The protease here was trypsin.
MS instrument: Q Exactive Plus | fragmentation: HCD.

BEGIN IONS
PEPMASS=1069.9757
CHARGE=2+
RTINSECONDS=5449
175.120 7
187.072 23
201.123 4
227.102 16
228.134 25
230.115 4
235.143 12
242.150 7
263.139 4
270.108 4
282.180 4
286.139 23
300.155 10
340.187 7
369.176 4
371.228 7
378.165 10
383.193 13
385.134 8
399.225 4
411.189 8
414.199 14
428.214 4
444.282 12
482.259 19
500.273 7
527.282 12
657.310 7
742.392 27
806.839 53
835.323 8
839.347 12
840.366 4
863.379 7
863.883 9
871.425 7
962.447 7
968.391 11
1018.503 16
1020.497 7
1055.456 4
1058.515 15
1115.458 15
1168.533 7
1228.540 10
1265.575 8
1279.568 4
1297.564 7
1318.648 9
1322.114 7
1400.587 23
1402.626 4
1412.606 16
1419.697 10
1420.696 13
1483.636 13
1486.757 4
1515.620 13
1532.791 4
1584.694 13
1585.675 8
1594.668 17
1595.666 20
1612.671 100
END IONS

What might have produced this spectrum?
GEVQLPN(deam)GDIFEGNFC(cam)EGR [secure, 99%]

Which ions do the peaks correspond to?
175.120 y1; 187.072 b2; 228.134 VQ internal; 242.150 QL internal; 270.108 PN(deam)G internal; 286.139 b3; 383.193 LPN(deam)G internal; 385.134 PN(deam)GD internal; 414.199 b4; 527.282 b5; 806.839 y14(2+); 839.347 y7; 863.379 y15(2+); 863.883 y15(2+) iso1; 968.391 y8; 1115.458 y9; 1228.540 y10; 1400.587 y12; 1515.620 y13; 1594.668 y14-H2O; 1595.666 y14-H2O iso1; 1612.671 y14

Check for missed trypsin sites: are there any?
No missed cleavages.

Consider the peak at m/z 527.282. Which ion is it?
m/z 527.282 = b5; the first 5 residues (GEVQL), charge 1+.

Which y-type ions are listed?
y1, y7, y8, y9, y10, y12, y13, y14 and y15.

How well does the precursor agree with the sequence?
Calc. m/z 1069.9760, error -0.3 ppm.